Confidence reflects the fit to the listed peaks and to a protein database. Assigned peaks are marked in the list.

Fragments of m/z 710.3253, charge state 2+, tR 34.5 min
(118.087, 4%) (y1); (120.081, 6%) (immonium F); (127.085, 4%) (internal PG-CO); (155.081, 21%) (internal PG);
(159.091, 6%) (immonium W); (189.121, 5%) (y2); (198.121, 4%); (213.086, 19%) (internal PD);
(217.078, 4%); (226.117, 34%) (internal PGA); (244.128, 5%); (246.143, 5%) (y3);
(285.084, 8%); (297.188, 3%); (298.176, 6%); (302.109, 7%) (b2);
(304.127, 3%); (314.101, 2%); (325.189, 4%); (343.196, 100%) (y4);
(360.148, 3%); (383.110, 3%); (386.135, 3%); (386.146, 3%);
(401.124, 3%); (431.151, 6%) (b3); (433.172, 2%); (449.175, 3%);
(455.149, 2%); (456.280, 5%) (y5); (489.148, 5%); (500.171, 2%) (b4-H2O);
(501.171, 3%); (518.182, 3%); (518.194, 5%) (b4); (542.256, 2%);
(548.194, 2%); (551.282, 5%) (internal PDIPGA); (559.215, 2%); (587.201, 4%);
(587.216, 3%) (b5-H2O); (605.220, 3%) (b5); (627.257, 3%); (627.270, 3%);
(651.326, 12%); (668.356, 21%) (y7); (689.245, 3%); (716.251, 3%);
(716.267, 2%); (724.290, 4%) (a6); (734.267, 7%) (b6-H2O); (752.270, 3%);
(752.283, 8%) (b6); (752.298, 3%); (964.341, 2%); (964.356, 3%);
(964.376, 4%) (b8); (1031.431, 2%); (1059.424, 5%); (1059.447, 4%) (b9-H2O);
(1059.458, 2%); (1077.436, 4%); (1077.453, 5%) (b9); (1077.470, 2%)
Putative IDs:
- WDESSFPDIPGAV (0.99)
PTMs: none
Formula: C65H90N14O22
Monoisotopic mass: 1418.6354 Da
Matched intensity: 68%
Protein: Amino acid transporter heavy chain SLC3A2 (SLC3A2, P08195)
Organism: Homo sapiens
Neutral mass: 1418.636 Da

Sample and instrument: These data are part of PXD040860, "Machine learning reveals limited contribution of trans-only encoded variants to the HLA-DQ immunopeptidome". The analysed material came from Homo sapiens. Sample details: run type: fraction series; strain: IHW09061; material: HLA-homozygous B lymphoblastoid cells; medium: RPMI with 15% fetal bovine serum and sodium pyruvate; extract: HLA-DQ-bound peptides (SPVL3 antibody affinity eluate); fraction: RP-HPLC fraction 24. Protease treatment was omitted before the peptides were measured. Instrument | TripleTOF 5600.